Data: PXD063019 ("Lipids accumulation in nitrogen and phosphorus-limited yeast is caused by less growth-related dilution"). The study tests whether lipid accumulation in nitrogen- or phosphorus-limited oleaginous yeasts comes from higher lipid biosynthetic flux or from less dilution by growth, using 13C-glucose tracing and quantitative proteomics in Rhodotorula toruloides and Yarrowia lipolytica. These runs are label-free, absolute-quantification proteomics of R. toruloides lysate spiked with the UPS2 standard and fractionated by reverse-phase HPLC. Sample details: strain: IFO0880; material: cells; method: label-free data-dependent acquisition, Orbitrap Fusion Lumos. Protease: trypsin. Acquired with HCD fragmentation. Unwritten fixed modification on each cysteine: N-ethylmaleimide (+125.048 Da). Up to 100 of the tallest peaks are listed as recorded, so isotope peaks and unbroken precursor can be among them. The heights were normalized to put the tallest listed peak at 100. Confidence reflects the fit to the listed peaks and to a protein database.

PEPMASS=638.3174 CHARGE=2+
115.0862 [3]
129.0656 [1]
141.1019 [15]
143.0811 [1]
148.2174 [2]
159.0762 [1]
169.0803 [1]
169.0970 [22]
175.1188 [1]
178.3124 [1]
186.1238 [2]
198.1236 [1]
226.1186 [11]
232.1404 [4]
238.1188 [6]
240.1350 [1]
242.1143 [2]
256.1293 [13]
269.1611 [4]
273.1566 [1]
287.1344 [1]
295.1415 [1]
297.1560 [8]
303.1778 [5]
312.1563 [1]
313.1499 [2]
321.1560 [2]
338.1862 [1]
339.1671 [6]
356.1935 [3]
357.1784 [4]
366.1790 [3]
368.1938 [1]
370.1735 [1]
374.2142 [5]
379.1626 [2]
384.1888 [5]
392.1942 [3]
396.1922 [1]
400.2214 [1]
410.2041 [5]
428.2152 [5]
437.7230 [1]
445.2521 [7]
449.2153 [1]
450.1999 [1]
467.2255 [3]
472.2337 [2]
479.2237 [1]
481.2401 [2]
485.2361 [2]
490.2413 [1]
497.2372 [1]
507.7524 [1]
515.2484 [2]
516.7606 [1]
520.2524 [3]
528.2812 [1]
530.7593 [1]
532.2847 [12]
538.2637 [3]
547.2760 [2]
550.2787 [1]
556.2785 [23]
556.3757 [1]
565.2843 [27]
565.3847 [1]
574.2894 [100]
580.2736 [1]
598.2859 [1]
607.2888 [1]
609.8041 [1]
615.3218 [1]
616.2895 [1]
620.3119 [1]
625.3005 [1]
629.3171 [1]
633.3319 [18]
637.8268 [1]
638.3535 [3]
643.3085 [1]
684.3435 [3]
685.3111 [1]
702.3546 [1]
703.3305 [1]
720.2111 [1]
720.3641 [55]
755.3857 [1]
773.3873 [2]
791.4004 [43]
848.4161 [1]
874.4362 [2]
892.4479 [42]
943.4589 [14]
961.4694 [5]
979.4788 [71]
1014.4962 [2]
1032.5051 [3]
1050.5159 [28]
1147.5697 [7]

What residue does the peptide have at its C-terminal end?
R = arginine.

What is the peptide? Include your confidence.
GAPASTASTSAAAGR [confident, 99%]

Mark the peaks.
y13^2+ 574.29, y11 979.48, y8 720.36, y9 791.40, y10 892.45, y12 1050.52, y13-H2O^2+ 565.28, b7 556.28, internal AP 169.10, y7 633.33, internal AP-CO 141.10, internal PAS 256.13, y6 532.28, b3 226.12, b4 297.16, y5 445.25, y13 1147.57, internal PAS-H2O 238.12, y4 374.21, b5 384.19, y11-H2O 961.47, internal PASTA 428.22, y3 303.18, a4 269.16, internal PAST 357.18, y2 232.14, internal AA-CO 115.09, b6-H2O 467.23, b7-H2O 538.26, y12-H2O 1032.51, a5 356.19, b5-H2O 366.18, y10-H2O 874.44, internal PASTAS 515.25, b6 485.24, y11-H2O^2+ 481.24, y9-H2O 773.39, y8-H2O 702.35, y14^2+ 609.80, y1 175.12, p-H2O^2+ 629.32, b2 129.07, a7 528.28, internal APA 240.14, a3 198.12, y7-H2O 615.32, b8-H2O 625.30, y8-NH3 703.33, y12-H2O^2+ 516.76, b8 643.31, internal AA 143.08, y10-H2O^2+ 437.72, y11^2+ 490.24, internal AS 159.08